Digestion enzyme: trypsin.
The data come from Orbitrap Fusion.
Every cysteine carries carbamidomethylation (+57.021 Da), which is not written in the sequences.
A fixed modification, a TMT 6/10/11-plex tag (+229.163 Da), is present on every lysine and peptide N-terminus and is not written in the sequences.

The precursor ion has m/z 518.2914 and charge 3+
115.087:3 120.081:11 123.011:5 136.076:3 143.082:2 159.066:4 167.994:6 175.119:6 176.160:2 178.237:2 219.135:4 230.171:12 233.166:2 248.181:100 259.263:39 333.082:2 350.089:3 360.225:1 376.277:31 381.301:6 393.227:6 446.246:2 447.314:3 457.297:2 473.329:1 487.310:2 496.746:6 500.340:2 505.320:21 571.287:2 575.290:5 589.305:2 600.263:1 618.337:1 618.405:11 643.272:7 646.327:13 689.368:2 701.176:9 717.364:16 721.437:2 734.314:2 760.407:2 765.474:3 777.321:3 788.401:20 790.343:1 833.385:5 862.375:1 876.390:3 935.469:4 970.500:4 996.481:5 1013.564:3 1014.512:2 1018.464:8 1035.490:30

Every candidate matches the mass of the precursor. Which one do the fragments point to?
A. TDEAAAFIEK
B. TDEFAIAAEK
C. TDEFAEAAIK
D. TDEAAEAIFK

Final answer: A, TDEAAAFIEK.

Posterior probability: 99%
Peak labels:
120.081 immonium F
230.171 whole tag
376.277 y1
446.246 b2
487.310 y2-H2O
505.320 y2
575.290 b3
618.405 y3
646.327 b4
689.368 a5
717.364 b5
760.407 a6
765.474 y4
788.401 b6
935.469 b7